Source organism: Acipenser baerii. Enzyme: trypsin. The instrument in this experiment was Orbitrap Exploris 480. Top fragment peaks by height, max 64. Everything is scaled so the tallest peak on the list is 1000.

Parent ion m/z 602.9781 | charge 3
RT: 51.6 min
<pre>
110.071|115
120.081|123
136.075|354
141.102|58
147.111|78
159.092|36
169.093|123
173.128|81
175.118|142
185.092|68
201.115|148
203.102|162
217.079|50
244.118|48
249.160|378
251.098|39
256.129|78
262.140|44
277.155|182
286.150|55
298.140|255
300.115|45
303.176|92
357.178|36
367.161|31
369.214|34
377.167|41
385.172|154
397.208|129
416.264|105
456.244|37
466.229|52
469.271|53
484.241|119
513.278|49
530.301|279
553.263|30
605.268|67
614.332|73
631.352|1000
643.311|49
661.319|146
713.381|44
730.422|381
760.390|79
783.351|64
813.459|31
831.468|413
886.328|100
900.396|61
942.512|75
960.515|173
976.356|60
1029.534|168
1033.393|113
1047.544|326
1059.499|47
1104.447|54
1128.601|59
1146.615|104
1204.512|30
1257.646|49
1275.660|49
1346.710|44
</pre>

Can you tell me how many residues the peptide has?
Peptide length = 16 residues.

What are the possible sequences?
{"IYSPAEVSETVTNIQR": "99%"}

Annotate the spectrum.
136.075	immonium Y
175.118	y1
185.092	int(SP)
249.160	a2
256.129	int(SPA)
277.155	b2
286.150	y2-17
298.140	int(PAE)
303.176	y2
385.172	int(SPAE)
397.208	int(PAEV)
416.264	y3
484.241	int(PAEVS)
513.278	y4-17
530.301	y4
614.332	y5-17
631.352	y5
643.311	b6-18
661.319	b6
730.422	y6
760.390	b7
813.459	y7-18
831.468	y7
942.512	y8-18
960.515	y8
1029.534	y9-18
1047.544	y9
1059.499	b10-18
1128.601	y10-18
1146.615	y10
1257.646	y11-18
1275.660	y11
1346.710	y12

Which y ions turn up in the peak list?
y1, y2, y3, y4, y5, y6, y7, y8, y9, y10, y11 and y12.